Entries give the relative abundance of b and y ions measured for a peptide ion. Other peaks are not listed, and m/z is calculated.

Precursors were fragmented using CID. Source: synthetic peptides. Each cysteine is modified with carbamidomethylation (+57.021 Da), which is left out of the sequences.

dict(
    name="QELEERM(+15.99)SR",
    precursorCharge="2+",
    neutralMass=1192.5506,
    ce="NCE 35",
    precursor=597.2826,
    peakList={175.119: (7.7, "y1"), 258.108: (2.5, "b2"), 262.151: (44.7, "y2"), 283.147: (1.6, "y4^2+"), 371.193: (8.7, "b3"), 393.193: (3.7, "b6^2+"), 409.186: (4.8, "y3"), 412.190: (4.5, "y6^2+"), 468.732: (10.1, "y7^2+"), 500.235: (8.7, "b4"), 510.227: (14.8, "b8^2+"), 533.253: (29.6, "y8^2+"), 565.287: (100.0, "y4"), 629.278: (4.9, "b5"), 694.330: (5.0, "y5"), 785.379: (4.4, "b6"), 823.373: (5.4, "y6"), 932.414: (67.1, "b7"), 936.457: (2.7, "y7"), 1019.446: (11.2, "b8"), 1065.499: (11.6, "y8")}
)

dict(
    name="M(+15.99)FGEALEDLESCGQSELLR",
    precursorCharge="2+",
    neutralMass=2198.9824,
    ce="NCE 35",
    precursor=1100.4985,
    peakList={352.133: (0.9, "b3"), 401.287: (8.8, "y3"), 481.175: (4.2, "b4"), 525.256: (0.2, "y9^2+"), 530.330: (7.0, "y4"), 552.212: (4.8, "b5"), 589.777: (0.3, "y10^2+"), 617.362: (23.2, "y5"), 646.319: (1.0, "y11^2+"), 665.296: (8.4, "b6"), 745.420: (6.1, "y6"), 768.354: (0.3, "y13^2+"), 794.339: (11.8, "b7"), 802.442: (34.0, "y7"), 824.896: (1.1, "y14^2+"), 860.415: (0.8, "y15^2+"), 909.366: (13.0, "b8"), 924.936: (0.6, "y16^2+"), 953.447: (6.5, "y17^2+"), 962.472: (32.7, "y8"), 1022.450: (17.1, "b9"), 1026.981: (2.0, "y18^2+"), 1049.504: (100.0, "y9"), 1151.493: (27.5, "b10"), 1178.547: (51.6, "y10"), 1238.525: (10.7, "b11"), 1291.631: (27.4, "y11"), 1398.555: (7.5, "b12"), 1406.658: (45.5, "y12"), 1455.577: (2.4, "b13"), 1535.701: (40.3, "y13"), 1583.635: (9.9, "b14"), 1648.785: (18.0, "y14"), 1670.667: (3.2, "b15"), 1719.822: (11.6, "y15"), 1799.710: (5.8, "b16"), 1848.864: (2.7, "y16"), 1905.886: (2.4, "y17"), 1912.794: (3.9, "b17")}
)

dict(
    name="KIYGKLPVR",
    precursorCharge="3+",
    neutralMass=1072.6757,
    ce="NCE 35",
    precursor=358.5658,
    peakList={175.119: (19.1, "y1"), 186.124: (38.5, "y3^2+"), 203.128: (0.4, "b3^2+"), 242.666: (44.1, "y4^2+"), 274.187: (9.6, "y2"), 295.687: (5.6, "b5^2+"), 306.713: (2.0, "y5^2+"), 335.224: (37.3, "y6^2+"), 352.229: (45.2, "b6^2+"), 371.240: (100.0, "y3"), 405.250: (2.3, "b3"), 416.756: (42.6, "y7^2+"), 450.289: (3.2, "b8^2+"), 462.271: (7.5, "b4"), 473.298: (53.4, "y8^2+"), 484.324: (11.2, "y4"), 590.366: (17.3, "b5"), 612.419: (0.5, "y5"), 669.441: (2.2, "y6"), 703.450: (4.4, "b6")}
)

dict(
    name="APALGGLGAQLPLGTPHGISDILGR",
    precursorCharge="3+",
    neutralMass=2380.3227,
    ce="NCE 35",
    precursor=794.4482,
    peakList={229.658: (0.7, "y4^2+"), 240.134: (3.8, "b3"), 345.224: (3.2, "y3"), 353.218: (4.2, "b4"), 410.240: (4.2, "b5"), 458.309: (10.7, "y4"), 467.261: (6.5, "b6"), 484.270: (5.6, "y9^2+"), 532.796: (14.0, "y10^2+"), 573.336: (3.2, "y5"), 580.345: (22.2, "b7"), 583.320: (5.2, "y11^2+"), 611.831: (12.8, "y12^2+"), 637.367: (5.7, "b8"), 660.367: (12.0, "y6"), 668.373: (1.6, "y13^2+"), 708.404: (9.3, "b9"), 716.899: (38.4, "y14^2+"), 773.441: (35.1, "y15^2+"), 773.452: (35.1, "y7"), 776.436: (100.0, "b17^2+"), 830.473: (8.5, "y8"), 836.462: (9.8, "b10"), 837.470: (10.6, "y16^2+"), 872.989: (24.4, "y17^2+"), 901.500: (58.0, "y18^2+"), 905.005: (8.4, "b20^2+"), 949.547: (16.7, "b11"), 958.042: (26.5, "y19^2+"), 962.518: (8.0, "b21^2+"), 967.532: (7.5, "y9"), 986.552: (28.6, "y20^2+"), 1015.063: (62.3, "y21^2+"), 1019.060: (11.4, "b22^2+"), 1046.599: (5.8, "b12"), 1064.585: (23.6, "y10"), 1071.605: (19.1, "y22^2+"), 1075.602: (10.5, "b23^2+"), 1104.113: (9.6, "b24^2+"), 1107.124: (10.7, "y23^2+"), 1155.650: (4.0, "y24^2+"), 1159.683: (3.4, "b13"), 1165.632: (8.3, "y11"), 1216.705: (3.2, "b14"), 1222.654: (5.2, "y12"), 1317.753: (1.7, "b15"), 1335.738: (1.3, "y13"), 1414.805: (4.8, "b16"), 1432.791: (9.6, "y14"), 1608.886: (0.3, "b18"), 1673.933: (0.4, "y16")}
)

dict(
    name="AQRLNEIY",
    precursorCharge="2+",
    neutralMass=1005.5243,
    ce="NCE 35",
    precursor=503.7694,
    peakList={182.081: (43.3, "y1"), 200.103: (2.1, "b2"), 235.148: (0.6, "b4^2+"), 295.165: (14.9, "y2"), 356.204: (14.2, "b3"), 356.690: (14.2, "b6^2+"), 413.233: (94.8, "b7^2+"), 468.251: (3.1, "y7^2+"), 469.288: (4.3, "b4"), 538.251: (1.6, "y4"), 583.331: (6.8, "b5"), 651.335: (2.2, "y5"), 712.374: (30.5, "b6"), 807.436: (3.6, "y6"), 825.458: (100.0, "b7")}
)

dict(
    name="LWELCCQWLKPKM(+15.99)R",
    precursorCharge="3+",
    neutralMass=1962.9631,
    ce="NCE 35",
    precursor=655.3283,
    peakList={274.155: (0.4, "y4^2+"), 300.171: (15.9, "b2"), 322.154: (0.1, "y2"), 338.202: (1.2, "y5^2+"), 394.744: (0.4, "y6^2+"), 429.213: (6.1, "b3"), 542.297: (3.8, "b4"), 547.302: (10.4, "y4"), 631.828: (6.9, "y9^2+"), 675.397: (0.8, "y5"), 702.328: (0.9, "b5"), 709.341: (2.5, "b10^2+"), 711.844: (22.4, "y10^2+"), 757.868: (0.5, "b11^2+"), 768.386: (35.3, "y11^2+"), 788.481: (1.1, "y6"), 821.915: (0.2, "b12^2+"), 832.907: (100.0, "y12^2+"), 862.359: (0.3, "b6"), 895.433: (1.1, "b13^2+"), 925.947: (9.8, "y13^2+"), 974.560: (0.2, "y7"), 990.417: (1.0, "b7"), 1102.619: (0.1, "y8"), 1176.496: (0.4, "b8"), 1262.650: (0.1, "y9"), 1289.581: (0.4, "b9"), 1417.676: (0.2, "b10")}
)

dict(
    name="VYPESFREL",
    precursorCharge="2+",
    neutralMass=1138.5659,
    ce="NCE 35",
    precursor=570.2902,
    peakList={261.145: (0.2, "y2"), 263.139: (7.3, "b2"), 326.177: (0.1, "y5^2+"), 360.192: (0.2, "b3"), 417.246: (0.5, "y3"), 439.224: (100.0, "y7^2+"), 489.234: (0.6, "b4"), 504.743: (3.1, "b8^2+"), 520.756: (1.3, "y8^2+"), 564.314: (0.7, "y4"), 576.266: (0.1, "b5"), 651.346: (2.0, "y5"), 723.335: (0.3, "b6"), 780.389: (0.7, "y6"), 877.441: (26.9, "y7"), 879.436: (1.1, "b7"), 1008.479: (0.5, "b8"), 1040.505: (0.1, "y8")}
)

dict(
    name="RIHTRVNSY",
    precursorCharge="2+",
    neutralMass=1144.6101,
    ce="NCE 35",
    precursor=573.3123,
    peakList={182.081: (15.8, "y1"), 269.113: (21.4, "y2"), 270.192: (14.2, "b2"), 332.704: (40.0, "b5^2+"), 383.156: (4.6, "y3"), 407.251: (77.2, "b3"), 438.720: (39.1, "y7^2+"), 439.259: (39.1, "b7^2+"), 482.225: (48.4, "y4"), 495.262: (65.0, "y8^2+"), 508.299: (26.4, "b4"), 638.326: (20.8, "y5"), 664.400: (19.9, "b5"), 739.373: (50.4, "y6"), 763.469: (7.4, "b6"), 876.432: (100.0, "y7"), 877.511: (18.0, "b7"), 964.544: (7.9, "b8"), 989.516: (87.2, "y8")}
)

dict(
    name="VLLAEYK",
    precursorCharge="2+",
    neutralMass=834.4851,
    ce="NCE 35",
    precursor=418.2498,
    peakList={147.113: (0.1, "y1"), 213.160: (33.0, "b2"), 310.176: (4.9, "y2"), 312.174: (1.4, "y5^2+"), 326.244: (6.0, "b3"), 397.281: (1.1, "b4"), 439.219: (1.9, "y3"), 510.256: (15.0, "y4"), 526.324: (2.7, "b5"), 623.340: (100.0, "y5"), 689.387: (0.3, "b6"), 736.424: (4.9, "y6")}
)

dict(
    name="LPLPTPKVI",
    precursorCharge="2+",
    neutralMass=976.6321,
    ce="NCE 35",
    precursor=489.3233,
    peakList={211.144: (35.4, "b2"), 228.663: (0.2, "y4^2+"), 231.170: (8.3, "y2"), 279.186: (0.9, "y5^2+"), 324.228: (37.6, "b3"), 327.713: (13.1, "y6^2+"), 359.265: (1.2, "y3"), 374.242: (1.8, "b7^2+"), 384.255: (26.8, "y7^2+"), 421.281: (1.9, "b4"), 423.776: (61.6, "b8^2+"), 432.781: (44.1, "y8^2+"), 456.318: (17.4, "y4"), 522.329: (8.1, "b5"), 557.366: (4.2, "y5"), 619.381: (1.5, "b6"), 654.419: (100.0, "y6"), 747.476: (23.3, "b7"), 767.503: (24.0, "y7"), 846.545: (9.8, "b8"), 864.555: (5.8, "y8")}
)

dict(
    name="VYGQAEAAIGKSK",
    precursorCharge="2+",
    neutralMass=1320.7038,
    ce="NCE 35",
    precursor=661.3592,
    peakList={234.145: (8.2, "y2"), 263.139: (19.8, "b2"), 302.195: (3.5, "y6^2+"), 320.160: (5.7, "b3"), 362.240: (3.3, "y3"), 402.235: (4.3, "y8^2+"), 419.261: (33.7, "y4"), 437.753: (3.8, "y9^2+"), 448.219: (9.7, "b4"), 501.783: (9.9, "y10^2+"), 519.256: (20.6, "b5"), 530.293: (81.0, "y11^2+"), 532.345: (34.9, "y5"), 544.790: (3.3, "b11^2+"), 588.306: (10.5, "b12^2+"), 603.382: (35.6, "y6"), 611.825: (100.0, "y12^2+"), 648.299: (7.9, "b6"), 674.420: (26.4, "y7"), 719.336: (4.2, "b7"), 790.373: (7.6, "b8"), 803.462: (56.3, "y8"), 874.499: (57.4, "y9"), 903.457: (14.7, "b9"), 960.479: (12.3, "b10"), 1002.558: (20.3, "y10"), 1059.579: (60.4, "y11"), 1088.573: (9.8, "b11"), 1175.605: (10.0, "b12"), 1222.643: (2.7, "y12")}
)

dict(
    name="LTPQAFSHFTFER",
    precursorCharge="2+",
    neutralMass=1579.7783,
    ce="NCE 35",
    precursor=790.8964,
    peakList={304.162: (0.3, "y2"), 312.192: (0.1, "b3"), 418.706: (0.1, "y6^2+"), 440.250: (0.2, "b4"), 451.230: (0.7, "y3"), 511.287: (0.6, "b5"), 515.261: (0.1, "b9^2+"), 535.756: (0.1, "y8^2+"), 552.278: (1.9, "y4"), 565.785: (0.1, "b10^2+"), 571.275: (0.8, "y9^2+"), 635.304: (0.6, "y10^2+"), 658.356: (1.0, "b6"), 683.831: (100.0, "y11^2+"), 699.346: (2.8, "y5"), 734.354: (4.4, "y12^2+"), 745.388: (1.0, "b7"), 836.405: (3.2, "y6"), 882.447: (1.3, "b8"), 923.437: (5.8, "y7"), 1029.515: (1.1, "b9"), 1070.505: (6.0, "y8"), 1130.563: (0.7, "b10"), 1141.542: (5.0, "y9"), 1269.601: (1.0, "y10"), 1277.631: (0.2, "b11"), 1366.654: (2.5, "y11"), 1406.674: (0.9, "b12")}
)

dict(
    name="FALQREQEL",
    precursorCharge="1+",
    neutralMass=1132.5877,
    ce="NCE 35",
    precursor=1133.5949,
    peakList={332.197: (1.0, "b3"), 389.203: (0.4, "y3"), 460.255: (4.5, "b4"), 518.246: (0.2, "y4"), 616.357: (27.0, "b5"), 674.347: (7.9, "y5"), 745.399: (25.6, "b6"), 802.405: (5.3, "y6"), 873.458: (19.3, "b7"), 915.489: (8.1, "y7"), 986.527: (6.1, "y8"), 1002.500: (100.0, "b8")}
)

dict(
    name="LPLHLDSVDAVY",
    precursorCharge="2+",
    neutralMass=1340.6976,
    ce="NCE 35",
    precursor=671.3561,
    peakList={211.144: (1.5, "b2"), 281.150: (3.9, "y2"), 324.228: (1.2, "b3"), 345.203: (5.5, "b6^2+"), 352.187: (0.5, "y3"), 438.253: (0.5, "b8^2+"), 461.287: (3.6, "b4"), 467.214: (2.3, "y4"), 495.766: (3.2, "b9^2+"), 531.285: (25.5, "b10^2+"), 574.371: (6.2, "b5"), 580.819: (100.0, "b11^2+"), 653.314: (21.3, "y6"), 689.398: (3.0, "b6"), 768.341: (1.9, "y7"), 776.430: (2.5, "b7"), 875.499: (5.5, "b8"), 881.425: (2.0, "y8"), 990.525: (2.8, "b9"), 1018.484: (0.9, "y9"), 1061.563: (19.4, "b10"), 1131.568: (0.4, "y10"), 1160.631: (24.0, "b11"), 1228.621: (0.2, "y11")}
)